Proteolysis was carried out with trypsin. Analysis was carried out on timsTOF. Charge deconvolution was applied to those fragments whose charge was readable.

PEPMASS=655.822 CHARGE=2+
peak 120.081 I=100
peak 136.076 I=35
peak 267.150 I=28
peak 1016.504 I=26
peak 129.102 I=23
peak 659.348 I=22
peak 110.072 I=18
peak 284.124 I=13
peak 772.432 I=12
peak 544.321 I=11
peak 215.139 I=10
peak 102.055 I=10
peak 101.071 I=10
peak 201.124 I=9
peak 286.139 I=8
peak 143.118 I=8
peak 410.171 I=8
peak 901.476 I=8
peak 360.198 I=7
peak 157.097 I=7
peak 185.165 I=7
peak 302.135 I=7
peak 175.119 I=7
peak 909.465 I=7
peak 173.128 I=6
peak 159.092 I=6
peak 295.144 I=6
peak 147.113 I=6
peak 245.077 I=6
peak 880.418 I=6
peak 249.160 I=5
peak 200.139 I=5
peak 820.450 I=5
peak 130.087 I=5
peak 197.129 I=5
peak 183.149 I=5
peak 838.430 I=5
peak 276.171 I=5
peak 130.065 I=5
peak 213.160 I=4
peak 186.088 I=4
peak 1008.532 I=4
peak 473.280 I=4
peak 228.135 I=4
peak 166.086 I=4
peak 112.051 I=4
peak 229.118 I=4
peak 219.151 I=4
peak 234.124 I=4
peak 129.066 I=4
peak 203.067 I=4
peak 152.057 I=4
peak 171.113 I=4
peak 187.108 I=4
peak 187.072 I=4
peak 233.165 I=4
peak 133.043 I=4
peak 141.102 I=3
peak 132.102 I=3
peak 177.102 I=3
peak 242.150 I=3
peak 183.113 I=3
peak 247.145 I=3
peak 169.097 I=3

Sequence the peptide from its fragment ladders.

The uncharged mass of the precursor at m/z 655.822 (2+) is 1309.629 Da.

y series | from C-terminus | start H2O + H+ (19.018):
y1 175.119: +156.101 = R
y(n) 360.198: +185.079 = possibly A + N, or G + Q
y(n) 473.280: +113.082 = L/I
y(n) 544.321: +71.041 = A
y(n) 659.348: +115.027 = D
y(n) 772.432: +113.084 = L/I
y(n) 901.476: +129.044 = E
y(n) 1016.504: +115.028 = D
Going from the last y ion to the whole peptide (MH+): 294.13 = a mass that would fit F + F

b series read N-terminus first; origin at a proton (1.007):
b2 295.144: +294.137 = a mass that would fit F + F
b3 410.171: +115.027 = D

So far the sequence reads [294.137]DELDAL[185.079]R, with masses in place of the unread parts. Leu and Ile weigh the same, so both are written L.

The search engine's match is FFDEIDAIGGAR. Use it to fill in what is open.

294.137: FF, 294.137 by calculation
185.079: GGA, 185.080 by calculation
The whole peptide comes to 1309.630 Da, against 1309.629 measured.

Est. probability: 0.99
Ions assigned: [(175.119, "y1"), (360.198, "y4"), (473.280, "y5"), (544.321, "y6"), (659.348, "y7"), (772.432, "y8"), (901.476, "y9"), (1016.504, "y10"), (295.144, "b2"), (410.171, "b3"), (267.150, "a2"), (101.071, "GA-CO internal"), (129.066, "GA internal"), (143.118, "IG-CO internal"), (171.113, "IG internal"), (186.088, "GGA internal"), (187.072, "DA internal"), (201.124, "ID-CO internal"), (228.135, "IGG internal"), (229.118, "ID internal"), (242.150, "AIG internal"), (245.077, "DE internal"), (102.055, "imm E"), (120.081, "imm F")]